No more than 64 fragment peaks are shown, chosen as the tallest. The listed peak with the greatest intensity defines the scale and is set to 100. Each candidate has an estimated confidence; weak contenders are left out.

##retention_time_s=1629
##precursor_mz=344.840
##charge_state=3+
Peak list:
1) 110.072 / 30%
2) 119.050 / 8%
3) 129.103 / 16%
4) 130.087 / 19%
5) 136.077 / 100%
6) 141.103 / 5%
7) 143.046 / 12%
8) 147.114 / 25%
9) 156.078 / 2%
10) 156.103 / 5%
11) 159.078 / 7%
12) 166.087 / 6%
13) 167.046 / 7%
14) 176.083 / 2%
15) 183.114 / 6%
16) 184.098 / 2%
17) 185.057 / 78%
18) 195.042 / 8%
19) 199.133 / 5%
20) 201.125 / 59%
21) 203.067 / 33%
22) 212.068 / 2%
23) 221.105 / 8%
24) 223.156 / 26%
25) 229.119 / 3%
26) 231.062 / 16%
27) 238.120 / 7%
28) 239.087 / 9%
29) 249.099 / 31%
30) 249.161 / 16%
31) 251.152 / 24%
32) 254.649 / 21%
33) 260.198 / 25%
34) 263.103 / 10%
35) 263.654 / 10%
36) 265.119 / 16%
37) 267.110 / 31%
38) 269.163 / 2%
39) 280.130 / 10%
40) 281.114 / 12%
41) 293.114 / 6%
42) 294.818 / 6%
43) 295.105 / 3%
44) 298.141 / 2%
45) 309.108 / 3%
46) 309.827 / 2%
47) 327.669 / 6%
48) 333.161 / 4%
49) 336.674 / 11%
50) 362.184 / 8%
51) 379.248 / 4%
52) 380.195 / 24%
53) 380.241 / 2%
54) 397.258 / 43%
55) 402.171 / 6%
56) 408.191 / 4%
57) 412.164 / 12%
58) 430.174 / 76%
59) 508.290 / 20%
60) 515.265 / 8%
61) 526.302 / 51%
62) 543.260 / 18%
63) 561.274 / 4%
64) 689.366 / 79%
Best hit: DDIYEHIK (99%)
Molecular formula: C46H69N11O16
Cleavages seen: 6 of 7
Organism: Homo sapiens
Order not shown by the fragments: none
Peak labels:
110.072: H immonium
129.103: y1-H2O
130.087: y1-NH3
136.077: Y immonium
147.114: y1
199.133: y3 2+
201.125: int DI-CO
203.067: a2
223.156: int HI-CO
229.119: int DI
231.062: b2
249.099: int EH-H2O
251.152: int HI
254.649: y4-H2O 2+
260.198: y2
263.654: y4 2+
265.119: int YE-CO
267.110: int EH
293.114: int YE
336.674: y5-NH3 2+
362.184: int EHI-H2O
379.248: y3-H2O
380.195: int EHI
397.258: y3
412.164: int YEH-H2O
430.174: int YEH
508.290: y4-H2O
526.302: y4
543.260: int IYEH
689.366: y5

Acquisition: The biological source of the sample is Homo sapiens. The digestion used trypsin. Peptide fragmentation: HCD.